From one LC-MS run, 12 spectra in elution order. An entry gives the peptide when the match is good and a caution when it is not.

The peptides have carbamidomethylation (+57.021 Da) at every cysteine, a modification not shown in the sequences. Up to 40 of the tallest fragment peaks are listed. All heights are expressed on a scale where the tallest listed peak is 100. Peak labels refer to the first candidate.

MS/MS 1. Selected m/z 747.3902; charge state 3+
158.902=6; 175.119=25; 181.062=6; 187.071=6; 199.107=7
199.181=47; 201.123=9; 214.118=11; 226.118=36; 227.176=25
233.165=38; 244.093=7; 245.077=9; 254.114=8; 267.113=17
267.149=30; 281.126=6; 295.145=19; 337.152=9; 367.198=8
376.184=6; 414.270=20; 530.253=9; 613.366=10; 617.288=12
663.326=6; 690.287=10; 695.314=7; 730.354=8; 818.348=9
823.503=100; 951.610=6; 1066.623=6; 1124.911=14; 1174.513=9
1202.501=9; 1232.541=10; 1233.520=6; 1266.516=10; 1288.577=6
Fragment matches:
| m/z | ion |
|---|---|
| 414.270 | y4 |
| 613.366 | y6 |
| 823.503 | y8 |
| 295.145 | b2 |
| 281.126 | b4(2+) |
| 690.287 | b5 |
| 818.348 | b6 |
| 1174.513 | b9 |
| 267.149 | a2 |
Peptide matches:
1. FFEHEQLNENKPLAQGPLK picked at isotope +1 (prob. 0.90)
2. FFEHEQLNEN(+0.98)KPLAQGPLK (prob. 0.10)
Either deamidation, or the instrument picked a heavier isotope.
Chemical formula: C102H155N27O30 | Species: Taeniopygia guttata

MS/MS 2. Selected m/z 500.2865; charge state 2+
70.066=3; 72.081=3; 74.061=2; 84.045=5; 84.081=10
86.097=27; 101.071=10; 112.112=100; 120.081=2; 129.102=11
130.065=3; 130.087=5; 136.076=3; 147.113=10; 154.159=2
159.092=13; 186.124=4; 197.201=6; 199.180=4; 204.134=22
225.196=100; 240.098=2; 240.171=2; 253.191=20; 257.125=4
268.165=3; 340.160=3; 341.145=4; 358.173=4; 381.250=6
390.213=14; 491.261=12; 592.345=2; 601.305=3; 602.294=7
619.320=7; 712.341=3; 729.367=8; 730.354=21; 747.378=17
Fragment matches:
| m/z | ion |
|---|---|
| 147.113 | y1 |
| 204.134 | y2 |
| 390.213 | y3 |
| 491.261 | y4 |
| 619.320 | y5 |
| 747.378 | y6 |
| 253.191 | b2 |
| 381.250 | b3 |
| 129.102 | y1-H2O |
| 130.087 | y1-NH3 |
| 186.124 | y2-H2O |
| 601.305 | y5-H2O |
| 602.294 | y5-NH3 |
| 729.367 | y6-H2O |
| 730.354 | y6-NH3 |
| 592.345 | b5-H2O |
| 112.112 | a1 |
| 225.196 | a2 |
| 257.125 | internal QQ |
| 340.160 | internal QQT-H2O |
| 358.173 | internal QQT |
| 74.061 | immonium T |
| 84.045 | immonium Q-NH3 |
| 84.081 | immonium K-NH3 |
| 86.097 | immonium L/I |
| 101.071 | immonium Q |
| 159.092 | immonium W |
Peptide matches:
1. (+26.02)-LLQQTWGK (prob. 0.85)
Species: Taeniopygia guttata

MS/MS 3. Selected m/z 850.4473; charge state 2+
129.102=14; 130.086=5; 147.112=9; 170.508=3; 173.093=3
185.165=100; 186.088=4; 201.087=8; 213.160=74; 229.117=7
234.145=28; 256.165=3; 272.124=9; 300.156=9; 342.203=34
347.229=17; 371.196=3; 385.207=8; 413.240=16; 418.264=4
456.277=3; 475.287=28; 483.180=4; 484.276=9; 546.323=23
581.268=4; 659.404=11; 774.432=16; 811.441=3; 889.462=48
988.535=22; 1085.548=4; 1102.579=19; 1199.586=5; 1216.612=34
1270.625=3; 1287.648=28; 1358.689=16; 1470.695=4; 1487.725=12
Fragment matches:
| m/z | ion |
|---|---|
| 147.112 | y1 |
| 234.145 | y2 |
| 347.229 | y3 |
| 418.264 | y4 |
| 475.287 | y5 |
| 546.323 | y6 |
| 659.404 | y7 |
| 774.432 | y8 |
| 889.462 | y9 |
| 988.535 | y10 |
| 1102.579 | y11 |
| 1216.612 | y12 |
| 1287.648 | y13 |
| 1358.689 | y14 |
| 1487.725 | y15 |
| 213.160 | b2 |
| 342.203 | b3 |
| 413.240 | b4 |
| 484.276 | b5 |
| 129.102 | y1-H2O |
| 130.086 | y1-NH3 |
| 1085.548 | y11-NH3 |
| 1199.586 | y12-NH3 |
| 1270.625 | y13-NH3 |
| 1470.695 | y15-NH3 |
| 185.165 | a2 |
| 173.093 | internal EA-CO |
| 186.088 | internal AN |
| 201.087 | internal EA |
| 229.117 | internal VE |
| 272.124 | internal EAA |
| 300.156 | internal VEA |
Peptide matches:
1. LVEAANNVDDLAGALSK (prob. 0.99)
Chemical formula: C72H122N20O27 | Peptide ends: one end was not made by the enzyme

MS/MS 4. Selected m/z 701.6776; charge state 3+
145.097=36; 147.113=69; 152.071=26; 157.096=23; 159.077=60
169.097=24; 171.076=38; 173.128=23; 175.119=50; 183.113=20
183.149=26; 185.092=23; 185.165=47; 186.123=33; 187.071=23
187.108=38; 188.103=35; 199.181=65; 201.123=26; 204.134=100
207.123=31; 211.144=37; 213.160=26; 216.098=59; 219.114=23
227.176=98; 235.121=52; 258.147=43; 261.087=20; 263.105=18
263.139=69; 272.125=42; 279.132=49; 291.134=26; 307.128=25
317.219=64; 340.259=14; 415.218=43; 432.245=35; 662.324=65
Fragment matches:
| m/z | ion |
|---|---|
| 415.218 | y4 |
| 159.077 | b2 |
| 258.147 | b3 |
| 187.071 | y2-H2O |
Peptide matches:
1. TGVDDVDGVFFAHAQKPLEG picked at isotope +1 (prob. 0.60)

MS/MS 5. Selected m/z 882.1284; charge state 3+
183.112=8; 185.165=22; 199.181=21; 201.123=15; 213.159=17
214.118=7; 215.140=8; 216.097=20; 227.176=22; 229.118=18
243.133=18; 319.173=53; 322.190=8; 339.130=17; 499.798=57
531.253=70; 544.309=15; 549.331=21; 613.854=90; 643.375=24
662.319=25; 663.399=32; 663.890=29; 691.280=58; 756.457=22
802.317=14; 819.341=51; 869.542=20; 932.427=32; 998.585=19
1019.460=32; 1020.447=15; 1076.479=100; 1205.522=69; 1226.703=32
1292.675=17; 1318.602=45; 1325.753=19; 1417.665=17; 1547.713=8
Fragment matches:
| m/z | ion |
|---|---|
| 319.173 | y3 |
| 531.253 | y5 |
| 691.280 | y6 |
| 819.341 | y7 |
| 932.427 | y8 |
| 1019.460 | y9 |
| 1076.479 | y10 |
| 1205.522 | y11 |
| 1318.602 | y12 |
| 1417.665 | y13 |
| 544.309 | b4 |
| 643.375 | b5 |
| 322.190 | b5(2+) |
| 756.457 | b6 |
| 869.542 | b7 |
| 998.585 | b8 |
| 499.798 | b8(2+) |
| 549.331 | b9(2+) |
| 1226.703 | b10 |
| 613.854 | b10(2+) |
| 1325.753 | b11 |
| 663.399 | b11(2+) |
| 802.317 | y7-NH3 |
| 183.112 | internal SL-H2O |
| 185.165 | internal VL-CO |
| 199.181 | internal LL-CO |
| 201.123 | internal SL |
| 213.159 | internal VL |
| 215.140 | internal LE-CO |
| 227.176 | internal LL |
| 229.118 | internal EV |
| 243.133 | internal LE |
Peptide matches:
1. RLHHVLLEVEVLEGSLQCPDSGR picked at isotope +1 (prob. 0.99)
Chemical formula: C113H187N35O36S | Species: Taeniopygia guttata

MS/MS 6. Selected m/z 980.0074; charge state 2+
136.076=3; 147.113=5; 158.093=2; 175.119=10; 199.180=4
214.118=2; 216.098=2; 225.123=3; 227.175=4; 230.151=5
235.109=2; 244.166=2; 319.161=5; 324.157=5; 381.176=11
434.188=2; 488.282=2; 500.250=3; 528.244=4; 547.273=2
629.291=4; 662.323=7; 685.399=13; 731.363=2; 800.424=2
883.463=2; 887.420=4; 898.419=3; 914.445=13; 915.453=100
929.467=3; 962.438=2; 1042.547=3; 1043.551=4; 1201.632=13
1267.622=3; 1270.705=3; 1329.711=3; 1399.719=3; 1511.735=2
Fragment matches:
| m/z | ion |
|---|---|
| 175.119 | y1 |
| 685.399 | y6 |
| 800.424 | y7 |
| 929.467 | y8 |
| 1042.547 | y9 |
| 915.453 | b8 |
| 158.093 | y1-NH3 |
| 898.419 | b8-NH3 |
| 199.180 | internal LL-CO |
| 227.175 | internal LL |
| 1043.551 | y9 isotope |
Peptide matches:
1. WATSLENLLEDPEGVKR picked at isotope +2 (prob. 0.80)

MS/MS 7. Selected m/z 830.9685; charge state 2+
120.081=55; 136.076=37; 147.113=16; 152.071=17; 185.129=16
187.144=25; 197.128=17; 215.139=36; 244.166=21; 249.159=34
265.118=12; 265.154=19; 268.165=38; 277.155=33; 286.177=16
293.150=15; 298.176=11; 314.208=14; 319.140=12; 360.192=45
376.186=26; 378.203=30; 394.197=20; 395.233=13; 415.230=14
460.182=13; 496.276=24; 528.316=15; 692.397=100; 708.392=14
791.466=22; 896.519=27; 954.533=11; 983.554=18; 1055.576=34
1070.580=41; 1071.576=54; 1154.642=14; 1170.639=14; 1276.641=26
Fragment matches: no ion series assigned
Peptide matches: no confident match

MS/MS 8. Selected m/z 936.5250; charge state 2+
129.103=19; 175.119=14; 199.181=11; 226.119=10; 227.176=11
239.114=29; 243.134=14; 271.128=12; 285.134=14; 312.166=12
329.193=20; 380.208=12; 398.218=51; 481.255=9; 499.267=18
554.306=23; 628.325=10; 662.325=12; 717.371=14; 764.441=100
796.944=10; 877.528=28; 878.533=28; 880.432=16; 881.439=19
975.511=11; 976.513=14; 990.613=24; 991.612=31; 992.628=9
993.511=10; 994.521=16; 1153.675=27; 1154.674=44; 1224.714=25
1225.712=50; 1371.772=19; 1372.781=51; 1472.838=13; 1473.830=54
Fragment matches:
| m/z | ion |
|---|---|
| 175.119 | y1 |
| 329.193 | y3 |
| 554.306 | y5 |
| 764.441 | y7 |
| 877.528 | y8 |
| 990.613 | y9 |
| 1153.675 | y10 |
| 1224.714 | y11 |
| 1371.772 | y12 |
| 1472.838 | y13 |
| 398.218 | b3 |
| 499.267 | b4 |
| 717.371 | b6 |
| 880.432 | b7 |
| 993.511 | b8 |
| 312.166 | y3-NH3 |
| 796.944 | y14-NH3(2+) |
| 380.208 | b3-H2O |
| 481.255 | b4-H2O |
| 628.325 | b5-H2O |
| 975.511 | b8-H2O |
| 199.181 | internal LI-CO |
| 226.119 | internal PQ |
| 227.176 | internal LI |
| 239.114 | internal HT |
| 285.134 | internal FH |
| 878.533 | y8 isotope |
| 881.439 | b7 isotope |
| 976.513 | b8-H2O isotope |
| 991.612 | y9 isotope |
| 994.521 | b8 isotope |
| 1154.674 | y10 isotope |
| 1225.712 | y11 isotope |
| 1372.781 | y12 isotope |
| 1473.830 | y13 isotope |
Peptide matches:
1. IFHTFAYLIPLPQPGR picked at isotope +2 (prob. 0.99)
Chemical formula: C92H136N22O20 | Species: Taeniopygia guttata

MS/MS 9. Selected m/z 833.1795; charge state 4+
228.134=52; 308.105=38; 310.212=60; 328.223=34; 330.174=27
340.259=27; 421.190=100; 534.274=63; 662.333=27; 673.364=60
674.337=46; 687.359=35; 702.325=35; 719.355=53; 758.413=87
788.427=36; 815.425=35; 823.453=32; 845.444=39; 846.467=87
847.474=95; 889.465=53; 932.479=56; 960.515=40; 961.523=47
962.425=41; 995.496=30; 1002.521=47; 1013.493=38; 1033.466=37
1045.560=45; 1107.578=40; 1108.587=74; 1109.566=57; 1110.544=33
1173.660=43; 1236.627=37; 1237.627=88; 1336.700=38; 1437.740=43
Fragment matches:
| m/z | ion |
|---|---|
| 673.364 | y7 |
| 962.425 | y9 |
| 1033.466 | y10 |
| 1107.578 | y21(2+) |
| 228.134 | b2 |
Peptide matches:
1. VQW(+15.99)TAEEKQLITGLWGKVNVAECGGEALAR (prob. 0.20)
2. VQWTAEEKQLITGLW(+15.99)GKVNVAECGGEALAR (prob. 0.10)
Too few site-determining ions to place the modification firmly.

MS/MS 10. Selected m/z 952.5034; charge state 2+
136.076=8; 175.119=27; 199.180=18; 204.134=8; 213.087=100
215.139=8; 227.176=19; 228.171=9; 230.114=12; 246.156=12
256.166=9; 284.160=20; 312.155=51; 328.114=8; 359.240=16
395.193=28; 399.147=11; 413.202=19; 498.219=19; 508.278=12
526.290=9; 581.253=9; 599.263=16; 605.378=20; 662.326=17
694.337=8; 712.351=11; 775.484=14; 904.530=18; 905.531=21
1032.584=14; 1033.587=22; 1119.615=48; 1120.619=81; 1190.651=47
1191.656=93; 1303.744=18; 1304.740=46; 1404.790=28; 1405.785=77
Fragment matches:
| m/z | ion |
|---|---|
| 175.119 | y1 |
| 246.156 | y2 |
| 359.240 | y3 |
| 605.378 | y5 |
| 775.484 | y7 |
| 904.530 | y8 |
| 1032.584 | y9 |
| 1119.615 | y10 |
| 1190.651 | y11 |
| 1303.744 | y12 |
| 1404.790 | y13 |
| 399.147 | b4 |
| 498.219 | b5 |
| 599.263 | b6 |
| 712.351 | b7 |
| 508.278 | y9-NH3(2+) |
| 581.253 | b6-H2O |
| 694.337 | b7-H2O |
| 312.155 | internal PDV |
| 328.114 | internal DPD |
| 413.202 | internal PDVT |
| 526.290 | internal PDVTL |
| 905.531 | y8 isotope |
| 1033.587 | y9 isotope |
| 1120.619 | y10 isotope |
| 1191.656 | y11 isotope |
| 1304.740 | y12 isotope |
| 1405.785 | y13 isotope |
Peptide matches:
1. ADPDVTLASQEAVFVLAR picked at isotope +2 (prob. 0.99)
Chemical formula: C84H136N22O28 | Species: Taeniopygia guttata

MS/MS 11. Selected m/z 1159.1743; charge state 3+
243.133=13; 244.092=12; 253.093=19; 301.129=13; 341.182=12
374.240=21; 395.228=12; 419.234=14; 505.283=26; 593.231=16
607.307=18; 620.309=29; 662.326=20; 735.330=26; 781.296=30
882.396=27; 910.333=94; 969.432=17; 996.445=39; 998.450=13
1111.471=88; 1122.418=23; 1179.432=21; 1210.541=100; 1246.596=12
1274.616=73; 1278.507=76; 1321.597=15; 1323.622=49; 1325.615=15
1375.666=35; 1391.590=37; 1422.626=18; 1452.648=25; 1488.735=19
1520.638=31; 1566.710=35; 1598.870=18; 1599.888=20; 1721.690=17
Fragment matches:
| m/z | ion |
|---|---|
| 374.240 | y3 |
| 505.283 | y4 |
| 620.309 | y5 |
| 735.330 | y6 |
| 882.396 | y7 |
| 996.445 | y8 |
| 1111.471 | y9 |
| 1210.541 | y10 |
| 1323.622 | y11 |
| 662.326 | y11(2+) |
| 1452.648 | y12 |
| 1566.710 | y13 |
| 253.093 | b2 |
| 593.231 | b6 |
| 781.296 | b8 |
| 910.333 | b9 |
| 1122.418 | b11 |
| 1179.432 | b12 |
| 1278.507 | b13 |
| 1391.590 | b14 |
| 1520.638 | b15 |
| 1721.690 | b17 |
| 243.133 | internal IE |
| 244.092 | internal NE |
| 301.129 | internal NW |
Peptide matches:
1. DHGGPEGMEPDGVIESNWNEIVDNFDDMNLK picked at isotope +2 (prob. 0.95)
Chemical formula: C147H217N39O55S2 | Species: Taeniopygia guttata

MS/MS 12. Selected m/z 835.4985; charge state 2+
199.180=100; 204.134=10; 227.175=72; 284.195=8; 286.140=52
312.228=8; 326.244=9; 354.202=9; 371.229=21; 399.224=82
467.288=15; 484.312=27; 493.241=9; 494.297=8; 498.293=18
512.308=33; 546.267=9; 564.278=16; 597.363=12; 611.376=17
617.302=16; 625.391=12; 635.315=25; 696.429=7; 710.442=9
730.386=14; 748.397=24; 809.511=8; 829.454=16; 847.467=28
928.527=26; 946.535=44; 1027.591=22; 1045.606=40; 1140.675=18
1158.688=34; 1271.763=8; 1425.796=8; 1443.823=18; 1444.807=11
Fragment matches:
| m/z | ion |
|---|---|
| 204.134 | y2 |
| 227.175 | b2 |
| 284.195 | b3 |
| 399.224 | b4 |
| 498.293 | b5 |
| 611.376 | b6 |
| 710.442 | b7 |
| 809.511 | b8 |
| 199.180 | a2 |
| 371.229 | a4 |
| 286.140 | internal LGD |
| 312.228 | internal VLV |
Peptide matches:
1. LLGDVLVVVLASHFGK picked at isotope +3 (prob. 0.99)
Chemical formula: C79H131N19O20

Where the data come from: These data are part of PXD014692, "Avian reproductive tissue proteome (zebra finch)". The origin of the sample is Taeniopygia guttata. The study characterises the germline-restricted chromosome (GRC) of the zebra finch and tests whether GRC-linked gene paralogs are translated. Testes from seven males and ovaries from two females were analysed by gel-fractionated shotgun proteomics, searching for peptides specific to GRC-linked versus autosomal paralogs. Experimental condition: run type: fraction series; extract: RIPA buffer protein extract, SDS-PAGE in-gel tryptic digest. Digestion of the proteins employed trypsin. These are HCD spectra acquired on Q Exactive.